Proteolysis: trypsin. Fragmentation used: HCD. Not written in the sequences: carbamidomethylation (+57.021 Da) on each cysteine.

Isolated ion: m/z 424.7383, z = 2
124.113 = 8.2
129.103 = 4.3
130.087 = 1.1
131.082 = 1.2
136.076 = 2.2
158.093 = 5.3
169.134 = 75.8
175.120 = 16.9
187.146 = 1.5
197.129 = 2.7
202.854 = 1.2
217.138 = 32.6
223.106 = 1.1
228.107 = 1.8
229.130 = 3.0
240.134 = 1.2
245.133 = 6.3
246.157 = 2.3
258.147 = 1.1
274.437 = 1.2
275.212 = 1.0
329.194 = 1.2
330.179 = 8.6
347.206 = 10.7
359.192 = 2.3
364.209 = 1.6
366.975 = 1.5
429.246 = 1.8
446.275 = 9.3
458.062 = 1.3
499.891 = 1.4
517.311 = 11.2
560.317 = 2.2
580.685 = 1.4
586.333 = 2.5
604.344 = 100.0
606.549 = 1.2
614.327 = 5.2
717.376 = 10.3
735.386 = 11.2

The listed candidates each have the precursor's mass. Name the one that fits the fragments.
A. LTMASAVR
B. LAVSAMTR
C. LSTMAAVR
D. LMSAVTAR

LMSAVTAR, listed as D. The counts of b and y ions that match are 2 for A, 2 for B, 2 for C and 8 for D.

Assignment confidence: very strong, 99%
Ions assigned: 604.344 = y6, 217.138 = a2, 175.120 = y1, 735.386 = y7, 517.311 = y5, 347.206 = y3, 717.376 = y7-H2O, 446.275 = y4, 330.179 = y3-NH3, 245.133 = b2, 158.093 = y1-NH3, 229.130 = y2-NH3, 586.333 = y6-H2O, 246.157 = y2, 359.192 = y7-H2O++, 429.246 = y4-NH3, 329.194 = y3-H2O, 240.134 = int(SAV-H2O), 258.147 = int(SAV)